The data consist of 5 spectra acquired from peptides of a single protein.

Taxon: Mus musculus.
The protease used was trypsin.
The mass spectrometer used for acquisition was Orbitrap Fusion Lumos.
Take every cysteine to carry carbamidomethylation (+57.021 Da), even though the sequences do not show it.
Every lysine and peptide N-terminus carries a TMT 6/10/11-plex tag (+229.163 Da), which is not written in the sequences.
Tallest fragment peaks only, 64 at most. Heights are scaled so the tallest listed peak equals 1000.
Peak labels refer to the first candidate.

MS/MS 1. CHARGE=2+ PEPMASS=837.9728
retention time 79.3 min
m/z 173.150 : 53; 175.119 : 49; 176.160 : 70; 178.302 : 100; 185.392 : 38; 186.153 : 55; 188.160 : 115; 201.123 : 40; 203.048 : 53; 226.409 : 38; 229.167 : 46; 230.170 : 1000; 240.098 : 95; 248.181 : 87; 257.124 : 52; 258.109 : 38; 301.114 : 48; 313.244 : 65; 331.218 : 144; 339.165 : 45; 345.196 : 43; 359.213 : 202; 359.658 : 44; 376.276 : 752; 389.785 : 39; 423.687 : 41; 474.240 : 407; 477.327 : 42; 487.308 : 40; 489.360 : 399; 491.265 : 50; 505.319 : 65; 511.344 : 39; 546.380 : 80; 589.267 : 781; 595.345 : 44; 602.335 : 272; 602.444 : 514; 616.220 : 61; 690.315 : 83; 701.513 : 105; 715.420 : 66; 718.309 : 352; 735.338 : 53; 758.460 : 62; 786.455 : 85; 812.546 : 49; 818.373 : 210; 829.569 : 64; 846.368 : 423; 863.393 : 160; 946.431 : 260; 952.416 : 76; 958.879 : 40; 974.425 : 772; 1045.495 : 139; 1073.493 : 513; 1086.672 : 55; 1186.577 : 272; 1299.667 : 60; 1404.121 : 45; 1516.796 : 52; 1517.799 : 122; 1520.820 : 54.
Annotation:
  376.276 y1 +K
  489.360 y2 +I
  602.444 y3 +I
  701.513 y4 +V
  829.569 y5 +Q
  1086.672 y7 +EQ
  359.213 b1 +E
  474.240 b2 +D
  589.267 b3 +D
  718.309 b4 +E
  846.368 b5 +Q
  974.425 b6 +Q
  1073.493 b7 +V
  1186.577 b8 +I
  1299.667 b9 +I
  812.546 y5-NH3
  331.218 a1
  690.315 a4
  818.373 a5
  946.431 a6
  1045.495 a7
  240.098 internal EQ-H2O
  257.124 internal QQ
  258.109 internal EQ
  230.170 intact tag
Assignment: EDDEQQVIIK - near certain, 99%

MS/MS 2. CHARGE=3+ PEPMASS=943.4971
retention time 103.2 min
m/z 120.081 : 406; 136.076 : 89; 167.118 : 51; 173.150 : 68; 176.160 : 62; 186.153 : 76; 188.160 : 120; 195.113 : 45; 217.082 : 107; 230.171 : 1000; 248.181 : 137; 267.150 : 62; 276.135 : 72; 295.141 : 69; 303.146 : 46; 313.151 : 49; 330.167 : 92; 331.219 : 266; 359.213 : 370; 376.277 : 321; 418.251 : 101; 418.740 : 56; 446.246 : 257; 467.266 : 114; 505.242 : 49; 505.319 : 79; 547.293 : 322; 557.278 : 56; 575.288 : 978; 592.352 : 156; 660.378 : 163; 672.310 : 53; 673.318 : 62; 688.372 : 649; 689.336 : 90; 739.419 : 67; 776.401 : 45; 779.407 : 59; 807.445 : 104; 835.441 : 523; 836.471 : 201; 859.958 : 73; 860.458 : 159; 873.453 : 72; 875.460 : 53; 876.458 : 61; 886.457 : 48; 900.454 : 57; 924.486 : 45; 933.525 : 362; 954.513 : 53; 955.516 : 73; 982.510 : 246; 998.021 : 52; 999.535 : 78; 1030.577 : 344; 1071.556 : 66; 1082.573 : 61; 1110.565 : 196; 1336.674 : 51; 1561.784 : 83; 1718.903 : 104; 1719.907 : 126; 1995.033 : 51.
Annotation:
  376.277 y1 +K
  505.319 y2 +E
  592.352 y3 +S
  739.419 y4 +F
  836.471 y5 +P
  418.740 y5^2
  933.525 y6 +P
  467.266 y6^2
  1030.577 y7 +P
  1718.903 y13
  859.958 y13^2
  359.213 b1 +E
  446.246 b2 +S
  575.288 b3 +E
  688.372 b4 +I
  835.441 b5 +F
  982.510 b6 +F
  1110.565 b7 +Q
  557.278 b3-H2O
  331.219 a1
  418.251 a2
  547.293 a3
  660.378 a4
  807.445 a5
  954.513 a6
  1082.573 a7
  167.118 internal PP-CO
  195.113 internal PP
  217.082 internal SE
  276.135 internal FQ
  295.141 internal QPS-H2O
  313.151 internal QPS
  330.167 internal SEI
  689.336 internal PSQGYR
  120.081 Imm-F
  136.076 Imm-Y
  230.171 intact tag
  1719.907 y13+i
Assignment: ESEIFFQPSQGYRPPPFSEK - near certain, 99%

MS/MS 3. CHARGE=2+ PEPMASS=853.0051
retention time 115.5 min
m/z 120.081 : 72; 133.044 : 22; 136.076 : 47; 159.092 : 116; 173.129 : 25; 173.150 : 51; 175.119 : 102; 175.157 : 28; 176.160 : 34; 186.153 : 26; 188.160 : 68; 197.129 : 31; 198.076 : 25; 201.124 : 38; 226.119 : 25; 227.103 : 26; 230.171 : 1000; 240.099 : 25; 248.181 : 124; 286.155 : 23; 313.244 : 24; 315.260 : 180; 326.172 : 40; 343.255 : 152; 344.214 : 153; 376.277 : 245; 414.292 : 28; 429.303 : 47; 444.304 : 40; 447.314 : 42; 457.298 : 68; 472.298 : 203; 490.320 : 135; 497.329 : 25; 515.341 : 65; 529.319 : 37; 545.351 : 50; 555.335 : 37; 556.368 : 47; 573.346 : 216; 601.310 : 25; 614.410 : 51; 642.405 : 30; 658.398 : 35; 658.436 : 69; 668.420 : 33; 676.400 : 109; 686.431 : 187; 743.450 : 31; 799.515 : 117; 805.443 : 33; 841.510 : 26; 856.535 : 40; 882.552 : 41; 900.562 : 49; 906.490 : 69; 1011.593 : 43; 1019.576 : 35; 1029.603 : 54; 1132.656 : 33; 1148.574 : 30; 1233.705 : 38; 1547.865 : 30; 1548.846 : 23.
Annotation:
  376.277 y1 +K
  490.320 y2 +N
  676.400 y3 +W
  805.443 y4 +E
  906.490 y5 +T
  1019.576 y6 +L
  1132.656 y7 +L
  1233.705 y8 +T
  343.255 b1 +I
  472.298 b2 +E
  573.346 b3 +T
  686.431 b4 +L
  799.515 b5 +L
  900.562 b6 +T
  1029.603 b7 +E
  555.335 b3-H2O
  668.420 b4-H2O
  882.552 b6-H2O
  1011.593 b7-H2O
  315.260 a1
  444.304 a2
  545.351 a3
  658.436 a4
  159.092 Imm-W
  230.171 intact tag
Assignment: IETLLTEWNK - near certain, 99%

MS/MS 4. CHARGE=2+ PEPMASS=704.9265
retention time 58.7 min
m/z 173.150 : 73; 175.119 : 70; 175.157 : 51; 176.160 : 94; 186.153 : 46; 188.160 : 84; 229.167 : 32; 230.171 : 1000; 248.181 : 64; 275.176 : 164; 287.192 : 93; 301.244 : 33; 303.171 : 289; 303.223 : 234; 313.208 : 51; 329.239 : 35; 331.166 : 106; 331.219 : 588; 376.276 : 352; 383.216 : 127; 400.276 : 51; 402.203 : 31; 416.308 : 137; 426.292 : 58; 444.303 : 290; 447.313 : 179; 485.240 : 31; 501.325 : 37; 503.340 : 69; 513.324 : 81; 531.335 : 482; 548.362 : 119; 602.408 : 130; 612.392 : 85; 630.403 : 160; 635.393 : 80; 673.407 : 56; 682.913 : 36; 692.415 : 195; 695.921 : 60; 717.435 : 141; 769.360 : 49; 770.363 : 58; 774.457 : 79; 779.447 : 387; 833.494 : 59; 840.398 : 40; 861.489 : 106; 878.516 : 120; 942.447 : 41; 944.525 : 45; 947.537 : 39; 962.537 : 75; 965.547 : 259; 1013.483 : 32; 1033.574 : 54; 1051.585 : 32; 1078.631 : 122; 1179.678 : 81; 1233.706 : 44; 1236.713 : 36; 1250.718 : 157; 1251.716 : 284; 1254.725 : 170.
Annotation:
  376.276 y1 +K
  447.313 y2 +A
  548.362 y3 +T
  635.393 y4 +S
  692.415 y5 +G
  779.447 y6 +S
  878.516 y7 +V
  965.547 y8 +S
  1078.631 y9 +I
  331.219 b1 +T
  444.303 b2 +I
  531.335 b3 +S
  630.403 b4 +V
  717.435 b5 +S
  774.457 b6 +G
  861.489 b7 +S
  962.537 b8 +T
  1033.574 b9 +A
  947.537 y8-H2O
  426.292 b2-H2O
  513.324 b3-H2O
  612.392 b4-H2O
  944.525 b8-H2O
  303.223 a1
  416.308 a2
  503.340 a3
  602.408 a4
  833.494 a7
  695.921 precursor-H2O^2
  230.171 intact tag
Assignment: TISVSGSTAK - near certain, 99%

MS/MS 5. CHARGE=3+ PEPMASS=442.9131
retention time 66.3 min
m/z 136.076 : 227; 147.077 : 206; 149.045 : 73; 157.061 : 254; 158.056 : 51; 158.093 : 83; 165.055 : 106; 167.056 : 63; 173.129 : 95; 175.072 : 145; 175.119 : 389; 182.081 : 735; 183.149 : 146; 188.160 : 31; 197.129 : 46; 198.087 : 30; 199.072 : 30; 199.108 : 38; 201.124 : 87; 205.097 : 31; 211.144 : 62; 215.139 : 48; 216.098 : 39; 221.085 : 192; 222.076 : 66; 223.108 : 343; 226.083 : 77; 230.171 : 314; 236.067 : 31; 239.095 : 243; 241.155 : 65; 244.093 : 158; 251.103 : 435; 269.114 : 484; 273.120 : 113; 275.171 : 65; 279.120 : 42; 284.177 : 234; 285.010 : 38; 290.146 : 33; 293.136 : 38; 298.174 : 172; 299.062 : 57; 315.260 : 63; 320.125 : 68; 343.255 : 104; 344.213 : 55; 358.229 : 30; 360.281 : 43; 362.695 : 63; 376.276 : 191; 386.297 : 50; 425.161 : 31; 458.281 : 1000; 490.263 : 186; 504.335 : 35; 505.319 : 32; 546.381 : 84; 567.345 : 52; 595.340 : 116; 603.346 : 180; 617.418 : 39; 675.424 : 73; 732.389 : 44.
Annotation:
  175.119 y1 +R
  290.146 y2 +D
  490.263 y4 +SL
  603.346 y5 +L
  732.389 y6 +E
  343.255 b1 +L
  458.281 b2 +D
  595.340 b3 +H
  298.174 b3^2
  362.695 b4^2 +E
  158.093 y1-NH3
  273.120 y2-NH3
  315.260 a1
  567.345 a3
  230.171 intact tag
Assignment: LDHELSLDR - near certain, 99%

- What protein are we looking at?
  DmX-like protein 2 (Dmxl2, Q8BPN8).